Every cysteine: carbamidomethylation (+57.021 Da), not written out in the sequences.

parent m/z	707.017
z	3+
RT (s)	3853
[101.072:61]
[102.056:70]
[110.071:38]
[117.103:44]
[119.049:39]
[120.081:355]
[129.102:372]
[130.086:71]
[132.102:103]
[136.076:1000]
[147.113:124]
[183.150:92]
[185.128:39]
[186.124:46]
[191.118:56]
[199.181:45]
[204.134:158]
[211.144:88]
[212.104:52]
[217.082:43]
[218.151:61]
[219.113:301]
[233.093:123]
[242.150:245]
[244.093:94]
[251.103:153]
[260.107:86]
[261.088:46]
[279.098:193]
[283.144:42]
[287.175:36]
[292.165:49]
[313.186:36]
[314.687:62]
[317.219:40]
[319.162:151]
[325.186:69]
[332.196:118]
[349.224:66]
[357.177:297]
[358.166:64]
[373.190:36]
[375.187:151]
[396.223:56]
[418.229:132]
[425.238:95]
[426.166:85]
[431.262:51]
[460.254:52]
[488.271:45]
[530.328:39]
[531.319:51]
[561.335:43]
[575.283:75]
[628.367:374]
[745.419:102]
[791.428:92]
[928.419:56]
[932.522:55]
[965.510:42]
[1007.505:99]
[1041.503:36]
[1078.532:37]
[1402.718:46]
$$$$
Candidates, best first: {"YDFYKPNLASEYPIVDGK": 0.99}
PTMs: none
Share of listed intensity explained: 62%
Bond coverage: 13 of 17
Source protein: Hydroxymethylglutaryl-CoA synthase, mitochondrial (HMGCS2, P54868)
Residues: 239-256
Species: Homo sapiens
Marked peaks: 136.076 -> immonium Y; 628.367 -> y6+; 129.102 -> y1-H2O+; 120.081 -> immonium F; 279.098 -> b2+; 204.134 -> y2+; 251.103 -> a2+; 319.162 -> y3+; 418.229 -> y4+; 147.113 -> y1+; 1007.505 -> y9+; 425.238 -> int(PIVD); 791.428 -> y7+; 183.150 -> int(PI-CO); 211.144 -> int(PI); 426.166 -> b3+; 130.086 -> y1-NH3+; 102.056 -> immonium E; 325.186 -> int(PNL); 314.687 -> y6++; 396.223 -> y7++; 928.419 -> b7+; 212.104 -> int(PN); 531.319 -> y5+; 292.165 -> int(YK); 186.124 -> y2-H2O+; 1402.718 -> y13+; 261.088 -> b2-H2O+; 217.082 -> int(SE); 185.128 -> int(LA); 1078.532 -> y10+; 1041.503 -> b8+

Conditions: organism=Homo sapiens. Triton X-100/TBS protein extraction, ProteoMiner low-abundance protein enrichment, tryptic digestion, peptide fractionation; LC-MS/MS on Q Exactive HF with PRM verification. Experimental condition: material: liver tissue; method: LC-MS/MS, Q Exactive HF. Dissociation method: HCD.